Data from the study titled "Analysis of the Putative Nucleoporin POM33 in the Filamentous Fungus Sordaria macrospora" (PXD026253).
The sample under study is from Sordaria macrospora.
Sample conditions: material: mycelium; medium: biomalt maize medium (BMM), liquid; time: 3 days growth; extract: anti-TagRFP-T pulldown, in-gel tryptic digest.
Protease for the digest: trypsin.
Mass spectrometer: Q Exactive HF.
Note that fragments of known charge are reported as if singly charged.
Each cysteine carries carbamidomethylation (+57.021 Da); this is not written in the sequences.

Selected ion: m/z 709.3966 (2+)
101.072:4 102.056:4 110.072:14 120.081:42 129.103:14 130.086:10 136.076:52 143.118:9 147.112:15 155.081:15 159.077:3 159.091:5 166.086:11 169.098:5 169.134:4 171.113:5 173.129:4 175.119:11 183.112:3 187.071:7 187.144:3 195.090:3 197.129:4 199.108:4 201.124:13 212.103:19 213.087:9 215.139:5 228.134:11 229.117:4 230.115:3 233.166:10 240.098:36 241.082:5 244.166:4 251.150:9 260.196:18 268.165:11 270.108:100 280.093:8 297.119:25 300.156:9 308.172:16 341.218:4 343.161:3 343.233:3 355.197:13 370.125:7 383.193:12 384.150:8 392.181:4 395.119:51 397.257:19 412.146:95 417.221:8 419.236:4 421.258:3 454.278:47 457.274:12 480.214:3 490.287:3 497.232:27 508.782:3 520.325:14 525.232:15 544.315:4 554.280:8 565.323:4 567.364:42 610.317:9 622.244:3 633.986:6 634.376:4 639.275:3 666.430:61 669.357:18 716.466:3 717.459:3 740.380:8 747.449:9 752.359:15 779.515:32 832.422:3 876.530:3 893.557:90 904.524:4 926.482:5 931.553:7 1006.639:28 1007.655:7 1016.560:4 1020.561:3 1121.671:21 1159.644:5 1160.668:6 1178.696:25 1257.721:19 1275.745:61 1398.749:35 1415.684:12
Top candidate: [Formyl]-NPGDINIVLGHLK (confidence 85%); or anything else (confidence 15%)
Modified residues: formylation on the N-terminus
Error: +4.3 ppm
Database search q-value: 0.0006
Measured neutral mass: 1416.779 Da
Peak annotations: 270.108 internal-PGD, 412.146 b(4), 893.557 y(8), 1275.745 y(12), 666.430 y(6), 395.119 b(4)-NH3, 454.278 y(4), 567.364 y(5), 240.098 b(2), 779.515 y(7), 1006.639 y(9), 1178.696 y(11), 297.119 b(3), 1121.671 y(10), 212.103 a(2), 1257.721 y(12)-H2O, 397.257 y(3), 260.196 y(2), 308.172 internal-LGH, 147.112 y(1), 155.081 internal-PG, 525.232 b(5), 752.359 b(7), 129.103 y(1)-H2O, 110.072 imm(H), 201.124 internal-DI-CO, 383.193 internal-PGDI, 228.134 internal-IN, 130.086 y(1)-NH3, 143.118 internal-LG-CO, 251.150 internal-HL, 610.317 internal-PGDINI, 384.150 a(4), 280.093 b(3)-NH3, 1160.668 y(11)-H2O, 171.113 internal-LG, 229.117 internal-DI, 341.218 internal-INI, 343.161 internal-DIN, 622.244 b(6)-NH3, 421.258 internal-LGHL, 639.275 b(6), 876.530 y(8)-NH3